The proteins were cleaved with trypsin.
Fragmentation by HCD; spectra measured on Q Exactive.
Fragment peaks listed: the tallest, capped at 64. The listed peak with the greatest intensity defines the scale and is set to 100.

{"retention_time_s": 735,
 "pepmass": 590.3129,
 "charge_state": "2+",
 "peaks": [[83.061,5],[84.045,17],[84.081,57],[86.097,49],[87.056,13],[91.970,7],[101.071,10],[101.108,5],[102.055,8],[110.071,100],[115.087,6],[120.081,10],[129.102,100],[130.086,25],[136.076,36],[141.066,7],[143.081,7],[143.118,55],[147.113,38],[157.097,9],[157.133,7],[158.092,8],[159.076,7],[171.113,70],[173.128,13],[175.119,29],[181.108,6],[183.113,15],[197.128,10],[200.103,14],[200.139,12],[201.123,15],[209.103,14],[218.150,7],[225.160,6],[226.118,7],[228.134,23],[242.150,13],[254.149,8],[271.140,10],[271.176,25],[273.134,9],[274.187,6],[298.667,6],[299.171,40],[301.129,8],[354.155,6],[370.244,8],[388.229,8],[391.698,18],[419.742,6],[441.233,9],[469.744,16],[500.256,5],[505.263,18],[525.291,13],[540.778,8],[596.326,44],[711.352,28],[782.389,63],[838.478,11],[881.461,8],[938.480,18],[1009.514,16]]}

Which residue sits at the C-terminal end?
Arginine, R.

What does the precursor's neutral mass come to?
1178.611 Da, which is the difference m/z − 1.00728 multiplied by 2.

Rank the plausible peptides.
VAAGVADAHNVR
Match confidence: strong, 90%

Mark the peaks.
immonium H = 110.071, internal GV-CO = 129.102, b2 = 171.113, y7 = 782.389, a2 = 143.118, y5 = 596.326, b4 = 299.171, y1 = 175.119, y6 = 711.352, a4 = 271.176, internal AGV = 228.134, y9 = 938.480, y7 2+ = 391.698, y10 2+ = 505.263, y10 = 1009.514, y9 2+ = 469.744, internal AH = 209.103, internal AAG = 200.103, immonium N = 87.056, y4 = 525.291, b3 = 242.150, internal GV = 157.097, y8 2+ = 441.233, y11 2+ = 540.778, y1-NH3 = 158.092, y8 = 881.461, y3 = 388.229, internal AA = 143.081, y2 = 274.187, internal AA-CO = 115.087, internal AH-CO = 181.108